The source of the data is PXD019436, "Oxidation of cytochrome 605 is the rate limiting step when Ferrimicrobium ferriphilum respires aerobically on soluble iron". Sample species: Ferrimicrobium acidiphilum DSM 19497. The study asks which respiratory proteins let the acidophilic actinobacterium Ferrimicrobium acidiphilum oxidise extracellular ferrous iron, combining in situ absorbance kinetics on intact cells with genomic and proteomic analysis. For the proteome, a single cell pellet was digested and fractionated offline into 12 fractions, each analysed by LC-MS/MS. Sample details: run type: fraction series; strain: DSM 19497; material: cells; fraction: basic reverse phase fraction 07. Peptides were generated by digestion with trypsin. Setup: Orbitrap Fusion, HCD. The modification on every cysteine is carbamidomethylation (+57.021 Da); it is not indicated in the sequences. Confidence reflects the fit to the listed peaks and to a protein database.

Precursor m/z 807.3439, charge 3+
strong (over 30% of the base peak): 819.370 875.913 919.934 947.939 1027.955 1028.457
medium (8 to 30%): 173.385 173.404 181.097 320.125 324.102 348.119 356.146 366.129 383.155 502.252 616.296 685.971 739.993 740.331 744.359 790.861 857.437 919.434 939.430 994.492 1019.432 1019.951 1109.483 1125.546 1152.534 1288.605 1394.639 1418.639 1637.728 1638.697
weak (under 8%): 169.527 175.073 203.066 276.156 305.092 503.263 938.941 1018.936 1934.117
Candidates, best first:
  DSYCGSLGYEYMHIQNPEEK | 0.99
Modifications: only the fixed ones
Formula: C104H150N26O37S2
Precursor mass error: +0.1 ppm
Share of listed intensity explained: 84%
Cleavages seen: 15 of 19
From protein: Multifunctional 2-oxoglutarate metabolism enzyme (kgd, A0A0D8FS52)
Position in protein: 504-523
Taxon: Ferrimicrobium acidiphilum
Precursor neutral mass: 2419.010 Da
Stretches of unproven order: D1-S2, Y9-E10, P17-E18, E19-K20
Assignments:
- 276.156: y2+
- 502.252: y4+
- 616.296: y5+
- 744.359: y6+
- 857.437: y7+
- 994.492: y8+
- 1125.546: y9+
- 1288.605: y10+
- 790.861: y12++
- 1637.728: y13+
- 819.370: y13++
- 875.913: y14++
- 919.434: y15++
- 947.939: y16++
- 1027.955: y17++
- 1109.483: y18++
- 739.993: y18+++
- 203.066: b2+
- 366.129: b3+
- 938.941: y16-H2O++
- 939.430: y16-NH3++
- 1018.936: y17-H2O++
- 1019.432: y17-NH3++
- 348.119: b3-H2O+
- 175.073: a2+
- 305.092: int CGS
- 324.102: int YC
- 356.146: int PEE
- 740.331: y18+++ iso1
- 919.934: y15++ iso1
- 1028.457: y17++ iso1